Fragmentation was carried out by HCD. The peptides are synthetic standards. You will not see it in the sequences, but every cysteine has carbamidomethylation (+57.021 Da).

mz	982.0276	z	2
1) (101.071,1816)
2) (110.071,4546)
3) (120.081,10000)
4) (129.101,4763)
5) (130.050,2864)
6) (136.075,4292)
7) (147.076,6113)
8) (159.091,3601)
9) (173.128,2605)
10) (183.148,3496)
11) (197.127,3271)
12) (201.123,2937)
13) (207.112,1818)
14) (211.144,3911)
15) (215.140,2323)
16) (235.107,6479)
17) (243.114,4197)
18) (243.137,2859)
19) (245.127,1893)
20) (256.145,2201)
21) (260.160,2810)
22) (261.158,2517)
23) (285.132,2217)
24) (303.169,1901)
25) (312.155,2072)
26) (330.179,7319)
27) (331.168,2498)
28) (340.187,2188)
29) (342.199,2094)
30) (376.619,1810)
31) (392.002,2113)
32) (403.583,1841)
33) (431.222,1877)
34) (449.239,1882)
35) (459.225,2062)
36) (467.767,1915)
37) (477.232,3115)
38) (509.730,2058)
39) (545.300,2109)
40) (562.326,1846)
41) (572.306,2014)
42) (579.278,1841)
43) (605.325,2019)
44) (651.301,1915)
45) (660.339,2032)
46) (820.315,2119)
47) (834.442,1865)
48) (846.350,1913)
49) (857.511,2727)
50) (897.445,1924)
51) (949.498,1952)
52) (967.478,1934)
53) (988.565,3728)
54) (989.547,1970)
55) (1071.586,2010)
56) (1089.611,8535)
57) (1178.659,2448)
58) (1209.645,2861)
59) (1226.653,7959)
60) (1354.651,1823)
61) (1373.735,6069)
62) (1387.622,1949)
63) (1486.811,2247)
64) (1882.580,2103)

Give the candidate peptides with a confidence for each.
FSIELFHTMGRALLSLQ - 0.99

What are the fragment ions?
immonium Q: 101.071
immonium H: 110.071
immonium F: 120.081
y1-NH3: 130.050
y1: 147.076
internal-SI-CO: 173.128
internal-SI: 201.123
a2: 207.112
b2: 235.107
y2-NH3: 243.137
y2: 260.160
internal-LF: 261.158
internal-FH: 285.132
b3-H2O: 330.179
a4: 449.239
b4-H2O: 459.225
b4: 477.232
y10²⁺: 545.300
b5-H2O: 572.306
y11-NH3²⁺: 605.325
b11²⁺: 660.339
y8: 857.511
y9: 988.565
y10-H2O: 1071.586
y10: 1089.611
y11-NH3: 1209.645
y11: 1226.653
y12: 1373.735
y13: 1486.811

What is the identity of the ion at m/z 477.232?
The peak at m/z 477.232 belongs to b4, i.e. the first 4 residues (FSIE), charge 1+.

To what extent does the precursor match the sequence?
The calculated m/z comes out at 982.0271, for an error of +0.5 ppm.

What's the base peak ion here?
The peak at m/z 120.081 is the ion immonium F, which here means the immonium ion of phenylalanine.